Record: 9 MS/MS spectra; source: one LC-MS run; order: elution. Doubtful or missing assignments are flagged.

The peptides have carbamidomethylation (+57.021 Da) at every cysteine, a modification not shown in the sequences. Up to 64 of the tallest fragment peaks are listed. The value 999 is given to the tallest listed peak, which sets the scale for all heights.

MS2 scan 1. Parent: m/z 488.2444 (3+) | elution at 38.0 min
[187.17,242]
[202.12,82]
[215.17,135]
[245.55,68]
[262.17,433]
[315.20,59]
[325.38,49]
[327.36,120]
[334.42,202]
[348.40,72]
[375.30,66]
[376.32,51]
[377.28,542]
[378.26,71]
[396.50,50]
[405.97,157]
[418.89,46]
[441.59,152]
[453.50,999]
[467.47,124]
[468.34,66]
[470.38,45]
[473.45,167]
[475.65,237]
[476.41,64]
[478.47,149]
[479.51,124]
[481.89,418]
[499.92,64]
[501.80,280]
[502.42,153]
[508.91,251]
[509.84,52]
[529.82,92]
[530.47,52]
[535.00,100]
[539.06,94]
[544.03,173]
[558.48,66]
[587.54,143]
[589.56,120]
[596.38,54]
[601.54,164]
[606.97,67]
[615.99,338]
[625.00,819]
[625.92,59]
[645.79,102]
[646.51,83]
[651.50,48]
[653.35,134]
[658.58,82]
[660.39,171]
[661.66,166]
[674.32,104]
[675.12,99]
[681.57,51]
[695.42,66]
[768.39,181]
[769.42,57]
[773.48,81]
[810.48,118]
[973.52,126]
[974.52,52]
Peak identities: 262.17 y2, 377.28 y3, 653.35 y5, 327.36 y5^2, 768.39 y6, 441.59 y7^2, 625.00 y10^2, 681.57 y11^2, 215.17 b2, 695.42 b6, 348.40 b6^2, 810.48 b7, 405.97 b7^2, 973.52 b8, 544.03 b9^2, 601.54 b10^2, 615.99 y10-H2O^2, 478.47 b8-H2O^2, 535.00 b9-H2O^2, 187.17 a2, 378.26 y3 isotope, 769.42 y6 isotope, 974.52 b8 isotope
Match: TIEHTIDYLN(+0.98)SR (prob. 99%)
Modified residues: deamidation on N10; Theoretical neutral mass: 1461.7100 Da; Share of listed intensity explained: 45%; Bond coverage: 8 of 11; Measured neutral mass: 1461.711 Da

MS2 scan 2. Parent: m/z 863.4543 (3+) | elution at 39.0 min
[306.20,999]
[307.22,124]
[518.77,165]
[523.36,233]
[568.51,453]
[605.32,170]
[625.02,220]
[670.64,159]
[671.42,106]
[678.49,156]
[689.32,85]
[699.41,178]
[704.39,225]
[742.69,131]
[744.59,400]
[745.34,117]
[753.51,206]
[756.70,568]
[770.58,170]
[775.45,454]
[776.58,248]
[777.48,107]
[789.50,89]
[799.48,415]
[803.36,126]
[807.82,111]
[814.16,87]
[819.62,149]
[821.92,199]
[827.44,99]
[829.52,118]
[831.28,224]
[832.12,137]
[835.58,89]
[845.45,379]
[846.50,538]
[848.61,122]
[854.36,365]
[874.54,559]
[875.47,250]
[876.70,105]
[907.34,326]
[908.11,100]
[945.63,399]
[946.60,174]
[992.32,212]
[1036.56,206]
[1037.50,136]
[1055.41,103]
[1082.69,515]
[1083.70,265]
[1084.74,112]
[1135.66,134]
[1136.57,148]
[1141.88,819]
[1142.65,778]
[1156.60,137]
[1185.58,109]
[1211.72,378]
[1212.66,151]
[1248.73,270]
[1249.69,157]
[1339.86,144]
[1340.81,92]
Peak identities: 306.20 y2, 605.32 y5, 704.39 y6, 775.45 y7, 874.54 y8, 945.63 y9, 1082.69 y10, 1211.72 y11, 1339.86 y12, 670.64 y12^2, 699.41 b7, 770.58 b8, 1036.56 b10, 518.77 b10^2, 1135.66 b11, 568.51 b11^2, 1248.73 b12, 625.02 b12^2, 753.51 b14^2, 821.92 b15^2, 907.34 b17^2, 992.32 b19^2, 1141.88 b22^2, 744.59 b14-H2O^2, 848.61 b16-H2O^2, 875.47 y8 isotope, 946.60 y9 isotope, 1037.50 b10 isotope, 1083.70 y10 isotope, 1212.66 y11 isotope, 1249.69 b12 isotope, 1340.81 y12 isotope
Match: AGVGREEAHEVIKEHAVAVALDMR via the M+1 peak (prob. 99%)
Modified residues: none; Theoretical neutral mass: 2586.3337 Da; Share of listed intensity explained: 59%; Bond coverage: 13 of 23; Measured neutral mass: 2587.341 Da (M+1 peak)

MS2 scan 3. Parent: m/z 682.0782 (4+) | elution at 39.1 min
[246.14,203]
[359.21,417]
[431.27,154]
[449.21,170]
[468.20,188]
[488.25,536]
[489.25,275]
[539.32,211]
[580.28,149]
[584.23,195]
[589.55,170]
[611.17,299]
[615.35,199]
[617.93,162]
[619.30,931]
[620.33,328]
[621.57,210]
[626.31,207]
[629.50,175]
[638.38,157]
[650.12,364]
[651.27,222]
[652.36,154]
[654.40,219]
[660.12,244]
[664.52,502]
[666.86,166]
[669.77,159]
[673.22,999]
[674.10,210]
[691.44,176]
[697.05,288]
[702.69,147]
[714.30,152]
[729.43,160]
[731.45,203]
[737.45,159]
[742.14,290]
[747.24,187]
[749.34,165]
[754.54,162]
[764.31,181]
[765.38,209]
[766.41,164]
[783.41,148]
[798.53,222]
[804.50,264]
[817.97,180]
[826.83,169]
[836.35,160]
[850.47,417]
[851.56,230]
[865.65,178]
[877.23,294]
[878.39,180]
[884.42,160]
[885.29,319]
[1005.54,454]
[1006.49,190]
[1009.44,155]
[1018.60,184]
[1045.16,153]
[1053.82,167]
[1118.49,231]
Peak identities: 246.14 y2, 359.21 y3, 488.25 y4, 619.30 y5, 747.24 y7, 431.27 y8^2, 764.31 y15^2, 650.12 b13^2, 817.97 b16^2, 1053.82 b22^2, 729.43 y7-H2O, 620.33 y5 isotope
Match: VAEQEGAHFAASTHVVDGGNGAMELAR via the M+1 peak (prob. 90%); alternatively VAEQEGAHFAASTHVVDGGN(+0.98)GAMELAR (prob. 10%)
Deamidation and a 13C precursor both add about 1 Da.
Modified residues: none; Theoretical neutral mass: 2723.2722 Da; Share of listed intensity explained: 24%; Bond coverage: 9 of 26; Measured neutral mass: 2724.284 Da (M+1 peak)

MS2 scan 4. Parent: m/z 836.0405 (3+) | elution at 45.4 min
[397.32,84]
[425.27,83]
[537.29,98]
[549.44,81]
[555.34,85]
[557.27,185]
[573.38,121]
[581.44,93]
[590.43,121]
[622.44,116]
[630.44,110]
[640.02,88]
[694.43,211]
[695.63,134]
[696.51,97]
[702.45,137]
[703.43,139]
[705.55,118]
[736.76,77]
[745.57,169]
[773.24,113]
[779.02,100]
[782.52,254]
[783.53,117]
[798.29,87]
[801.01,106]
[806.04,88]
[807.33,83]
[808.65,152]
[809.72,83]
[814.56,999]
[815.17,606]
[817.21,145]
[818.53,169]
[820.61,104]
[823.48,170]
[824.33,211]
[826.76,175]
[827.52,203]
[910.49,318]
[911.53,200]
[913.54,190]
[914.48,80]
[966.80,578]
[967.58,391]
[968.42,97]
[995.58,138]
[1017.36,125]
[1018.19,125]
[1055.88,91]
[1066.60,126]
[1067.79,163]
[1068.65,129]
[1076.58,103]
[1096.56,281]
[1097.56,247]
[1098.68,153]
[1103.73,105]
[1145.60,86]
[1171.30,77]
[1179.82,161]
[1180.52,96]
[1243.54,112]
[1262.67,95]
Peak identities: 397.32 y3, 557.27 y4, 694.43 y5, 823.48 y6, 910.49 y7, 1096.56 y8, 1243.54 y9, 782.52 b8, 913.54 b9, 1076.58 b10, 1262.67 b12, 705.55 b13^2, 1145.60 b11-H2O, 573.38 b11-H2O^2, 1171.30 b20-H2O^2, 783.53 b8 isotope, 911.53 y7 isotope, 914.48 b9 isotope, 1097.56 y8 isotope
Match: RPTGGELAMYSVM(+15.99)WSEHCSYK via the M+1 peak (prob. 99%)
Modified residues: oxidation on M13; Theoretical neutral mass: 2504.0923 Da; Share of listed intensity explained: 29%; Bond coverage: 10 of 20; Measured neutral mass: 2505.100 Da (M+1 peak)

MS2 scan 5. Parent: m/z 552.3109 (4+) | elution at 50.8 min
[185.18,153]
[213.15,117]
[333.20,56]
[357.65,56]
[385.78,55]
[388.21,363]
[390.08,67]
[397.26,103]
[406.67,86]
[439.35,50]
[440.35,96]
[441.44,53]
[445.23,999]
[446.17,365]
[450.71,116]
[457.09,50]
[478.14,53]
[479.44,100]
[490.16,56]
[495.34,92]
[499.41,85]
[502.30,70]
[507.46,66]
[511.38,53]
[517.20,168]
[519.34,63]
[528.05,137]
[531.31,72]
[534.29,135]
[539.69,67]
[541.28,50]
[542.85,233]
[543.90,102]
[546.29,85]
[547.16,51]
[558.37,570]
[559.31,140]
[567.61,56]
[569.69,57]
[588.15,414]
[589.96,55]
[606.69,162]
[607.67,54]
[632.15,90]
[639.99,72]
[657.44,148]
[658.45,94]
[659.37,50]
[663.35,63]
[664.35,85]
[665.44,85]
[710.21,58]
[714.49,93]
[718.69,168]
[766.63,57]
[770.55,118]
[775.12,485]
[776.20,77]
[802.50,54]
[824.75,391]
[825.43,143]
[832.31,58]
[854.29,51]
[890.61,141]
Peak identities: 388.21 y3, 445.23 y4, 558.37 y5, 657.44 y6, 770.55 y7, 385.78 y7^2, 664.35 y13^2, 440.35 b9^2, 589.96 b12^2, 718.69 b15^2, 479.44 b15^3, 775.12 b16^2, 517.20 b16^3, 824.75 b17^2, 446.17 y4 isotope, 559.31 y5 isotope
Match: KVGHAGTLDPMATGVLVIGVNR via the M+1 peak (prob. 90%)
Modified residues: none; Theoretical neutral mass: 2204.2100 Da; Share of listed intensity explained: 50%; Bond coverage: 7 of 21; Measured neutral mass: 2205.214 Da (M+1 peak)

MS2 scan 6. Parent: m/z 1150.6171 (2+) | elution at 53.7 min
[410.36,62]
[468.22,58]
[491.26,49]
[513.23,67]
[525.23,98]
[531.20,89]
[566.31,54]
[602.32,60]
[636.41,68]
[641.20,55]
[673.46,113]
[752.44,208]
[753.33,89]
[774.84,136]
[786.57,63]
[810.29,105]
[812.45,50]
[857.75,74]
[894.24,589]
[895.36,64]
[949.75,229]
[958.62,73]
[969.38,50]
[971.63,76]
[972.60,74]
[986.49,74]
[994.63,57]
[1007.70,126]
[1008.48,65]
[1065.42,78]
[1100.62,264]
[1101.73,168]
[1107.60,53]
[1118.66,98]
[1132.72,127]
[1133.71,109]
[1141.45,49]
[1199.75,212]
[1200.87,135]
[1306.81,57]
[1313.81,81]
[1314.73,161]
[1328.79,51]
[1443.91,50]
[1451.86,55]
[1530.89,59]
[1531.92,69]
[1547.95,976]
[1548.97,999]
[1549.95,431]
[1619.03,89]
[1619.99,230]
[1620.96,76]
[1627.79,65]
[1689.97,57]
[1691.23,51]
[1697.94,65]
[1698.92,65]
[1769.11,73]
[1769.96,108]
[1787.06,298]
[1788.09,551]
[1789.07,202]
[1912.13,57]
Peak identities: 673.46 y7, 786.57 y8, 857.75 y9, 1101.73 y11, 1314.73 y13, 1451.86 y14, 1548.97 y15, 774.84 y15^2, 1619.99 y16, 1788.09 y18, 752.44 b8, 986.49 b10, 1100.62 b11, 1199.75 b12, 1328.79 b13, 1443.91 b14, 1627.79 b16, 1698.92 b17, 1769.96 b18, 1912.13 b20, 1530.89 y15-H2O, 1531.92 y15-NH3, 949.75 y19-H2O^2, 753.33 b8 isotope, 1549.95 y15 isotope, 1620.96 y16 isotope, 1789.07 y18 isotope
Match: VADVQPAAPHNVEN(+0.98)ALAAAALTR (prob. 75%); alternatively VADVQPAAPHN(+0.98)VENALAAAALTR (prob. 15%)
Measured neutral mass: 2299.220 Da

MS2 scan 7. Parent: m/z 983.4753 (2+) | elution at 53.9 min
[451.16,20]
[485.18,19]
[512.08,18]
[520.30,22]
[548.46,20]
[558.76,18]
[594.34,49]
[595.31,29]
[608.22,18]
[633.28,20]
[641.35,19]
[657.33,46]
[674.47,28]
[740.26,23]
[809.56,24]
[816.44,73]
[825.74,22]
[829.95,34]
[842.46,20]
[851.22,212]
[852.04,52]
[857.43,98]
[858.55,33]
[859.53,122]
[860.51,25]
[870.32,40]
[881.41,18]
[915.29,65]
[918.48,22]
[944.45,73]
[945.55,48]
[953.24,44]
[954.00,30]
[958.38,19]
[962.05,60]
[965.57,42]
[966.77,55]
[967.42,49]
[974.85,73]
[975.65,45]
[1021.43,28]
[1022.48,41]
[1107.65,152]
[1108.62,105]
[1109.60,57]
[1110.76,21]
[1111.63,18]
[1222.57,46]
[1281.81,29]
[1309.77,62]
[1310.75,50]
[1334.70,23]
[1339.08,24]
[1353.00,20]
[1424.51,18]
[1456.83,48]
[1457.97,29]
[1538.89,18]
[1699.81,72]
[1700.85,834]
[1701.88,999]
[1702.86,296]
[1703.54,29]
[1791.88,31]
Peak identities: 857.43 y6, 944.45 y7, 1107.65 y8, 1222.57 y9, 1309.77 y10, 1456.83 y11, 1700.85 y13, 851.22 y13^2, 915.29 y14^2, 657.33 b5, 859.53 b7, 1022.48 b8, 1334.70 b11, 1791.88 b14, 842.46 b7-NH3, 858.55 y6 isotope, 860.51 b7 isotope, 945.55 y7 isotope, 1108.62 y8 isotope, 1310.75 y10 isotope, 1457.97 y11 isotope, 1701.88 y13 isotope
Match: HKPFFSN(+0.98)YSPQFYFR (prob. 99%)
Modified residues: deamidation on N7; Theoretical neutral mass: 1964.9210 Da; Share of listed intensity explained: 66%; Bond coverage: 10 of 14; Measured neutral mass: 1964.936 Da

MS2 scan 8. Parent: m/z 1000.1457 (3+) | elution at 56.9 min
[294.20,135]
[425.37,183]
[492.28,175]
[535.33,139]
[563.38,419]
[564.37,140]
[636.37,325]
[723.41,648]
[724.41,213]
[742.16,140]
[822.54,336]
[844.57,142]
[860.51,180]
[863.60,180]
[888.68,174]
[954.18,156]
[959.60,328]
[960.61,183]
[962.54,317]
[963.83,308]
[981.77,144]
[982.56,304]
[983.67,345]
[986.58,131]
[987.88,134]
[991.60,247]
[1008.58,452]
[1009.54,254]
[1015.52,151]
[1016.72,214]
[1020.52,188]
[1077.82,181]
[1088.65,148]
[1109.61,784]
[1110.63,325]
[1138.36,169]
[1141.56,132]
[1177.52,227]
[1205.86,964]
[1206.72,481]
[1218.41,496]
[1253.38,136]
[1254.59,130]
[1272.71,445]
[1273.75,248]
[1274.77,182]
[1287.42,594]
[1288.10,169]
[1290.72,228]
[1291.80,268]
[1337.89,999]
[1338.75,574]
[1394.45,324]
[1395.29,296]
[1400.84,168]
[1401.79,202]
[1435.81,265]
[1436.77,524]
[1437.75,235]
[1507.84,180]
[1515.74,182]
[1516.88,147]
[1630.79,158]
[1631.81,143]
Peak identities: 636.37 y6, 723.41 y7, 822.54 y8, 1008.58 y10, 1109.61 y11, 1272.71 y12, 1400.84 y14, 1515.74 y15, 1630.79 y16, 963.83 y19^2, 1077.82 y21^2, 1177.52 y23^2, 1205.86 y24^2, 1287.42 y25^2, 1337.89 y26^2, 1394.45 y27^2, 962.54 y28^3, 425.37 b4, 844.57 b8, 959.60 b9, 742.16 b14^2, 863.60 b17^2, 1088.65 b21^2, 1138.36 b22^2, 991.60 y10-NH3, 986.58 b19-H2O^2, 1141.56 y22^2 or b11-H2O, 724.41 y7 isotope, 960.61 b9 isotope, 1009.54 y10 isotope, 1110.63 y11 isotope, 1273.75 y12 isotope, 1516.88 y15 isotope, 1631.81 y16 isotope
Match: LPITYGAQDISAHDDGAYTGEVSGTMLSK via the M+1 peak (prob. 98%)
Modified residues: none; Theoretical neutral mass: 2996.4073 Da; Share of listed intensity explained: 59%; Bond coverage: 18 of 28; Measured neutral mass: 2997.415 Da (M+1 peak)

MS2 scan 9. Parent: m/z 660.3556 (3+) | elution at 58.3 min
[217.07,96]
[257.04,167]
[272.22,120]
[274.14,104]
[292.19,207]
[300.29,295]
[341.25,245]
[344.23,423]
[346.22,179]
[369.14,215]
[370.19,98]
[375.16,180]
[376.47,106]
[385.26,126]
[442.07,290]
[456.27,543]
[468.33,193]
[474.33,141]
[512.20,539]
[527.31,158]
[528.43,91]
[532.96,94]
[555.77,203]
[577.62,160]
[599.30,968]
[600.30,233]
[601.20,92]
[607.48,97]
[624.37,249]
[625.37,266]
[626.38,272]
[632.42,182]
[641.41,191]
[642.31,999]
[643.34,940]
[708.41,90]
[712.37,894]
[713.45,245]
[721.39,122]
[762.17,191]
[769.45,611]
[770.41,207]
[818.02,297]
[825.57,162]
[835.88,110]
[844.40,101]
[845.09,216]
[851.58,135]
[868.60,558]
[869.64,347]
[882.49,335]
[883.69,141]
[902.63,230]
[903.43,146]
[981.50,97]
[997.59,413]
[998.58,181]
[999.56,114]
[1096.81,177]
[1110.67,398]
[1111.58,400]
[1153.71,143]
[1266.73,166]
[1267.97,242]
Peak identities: 375.16 y3, 512.20 y4, 599.30 y5, 300.29 y5^2, 712.37 y6, 825.57 y7, 882.49 y8, 997.59 y9, 1110.67 y10, 555.77 y10^2, 762.17 y14^2, 341.25 b3, 456.27 b4, 527.31 b5, 641.41 b6, 769.45 b7, 385.26 b7^2, 868.60 b8, 981.50 b9, 1153.71 b11, 577.62 b11^2, 1266.73 b12, 624.37 b6-NH3, 902.63 b17^2 or y17-H2O^2, 600.30 y5 isotope, 713.45 y6 isotope, 770.41 b7 isotope, 869.64 b8 isotope, 883.69 y8 isotope, 998.58 y9 isotope
Match: RAIDANQVIDGLLSHAER via the M+1 peak (prob. 99%)
Modified residues: none; Theoretical neutral mass: 1977.0392 Da; Share of listed intensity explained: 56%; Bond coverage: 13 of 17; Measured neutral mass: 1978.045 Da (M+1 peak)

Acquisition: The analysed material came from Cutibacterium granulosum DSM 20700. The proteins underwent trypsin digestion. Acquired on Orbitrap Fusion Lumos with CID. Low-resolution MS/MS; allow 0.5 m/z on fragment masses.